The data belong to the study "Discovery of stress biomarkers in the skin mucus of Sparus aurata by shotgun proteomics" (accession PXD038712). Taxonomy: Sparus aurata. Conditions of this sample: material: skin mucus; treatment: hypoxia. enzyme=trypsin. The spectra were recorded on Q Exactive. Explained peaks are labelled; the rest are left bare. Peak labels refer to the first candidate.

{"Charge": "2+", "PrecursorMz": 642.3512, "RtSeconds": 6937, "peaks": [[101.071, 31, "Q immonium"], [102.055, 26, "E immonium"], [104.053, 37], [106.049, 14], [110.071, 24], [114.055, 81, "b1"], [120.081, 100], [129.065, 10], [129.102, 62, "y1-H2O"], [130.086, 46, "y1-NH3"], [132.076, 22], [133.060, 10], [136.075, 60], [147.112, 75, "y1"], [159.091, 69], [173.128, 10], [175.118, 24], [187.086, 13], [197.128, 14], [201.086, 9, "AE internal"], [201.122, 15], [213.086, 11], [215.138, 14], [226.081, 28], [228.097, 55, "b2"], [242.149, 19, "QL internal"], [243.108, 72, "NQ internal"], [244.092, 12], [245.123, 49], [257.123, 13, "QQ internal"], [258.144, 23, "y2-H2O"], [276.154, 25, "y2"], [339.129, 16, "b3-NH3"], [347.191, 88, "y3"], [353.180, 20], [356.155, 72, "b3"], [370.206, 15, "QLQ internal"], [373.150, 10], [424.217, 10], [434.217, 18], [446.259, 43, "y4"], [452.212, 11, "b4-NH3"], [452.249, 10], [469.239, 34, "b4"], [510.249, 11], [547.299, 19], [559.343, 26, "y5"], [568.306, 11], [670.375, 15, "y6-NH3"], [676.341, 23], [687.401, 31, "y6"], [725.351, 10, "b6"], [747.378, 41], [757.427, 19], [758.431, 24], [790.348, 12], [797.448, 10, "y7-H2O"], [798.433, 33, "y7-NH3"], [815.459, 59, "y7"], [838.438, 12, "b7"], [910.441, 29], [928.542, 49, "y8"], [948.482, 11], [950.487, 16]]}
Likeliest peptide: (ac)-ANQLQQLVAEK - near certain, 99%
Chemical formula: C55H94N16O19; Theoretical neutral mass: 1282.6881 Da; Precursor mass error: -0.2 ppm; Cleavages seen: 10 of 10; Stretches of unproven order: none
Looks chimeric with: EGWYAELGAMR (2+, m/z 641.80): y1 = 175.118, b3 = 373.150, y4 = 434.217, y5 = 547.299, y6 = 676.341, y7 = 747.378, y8 = 910.441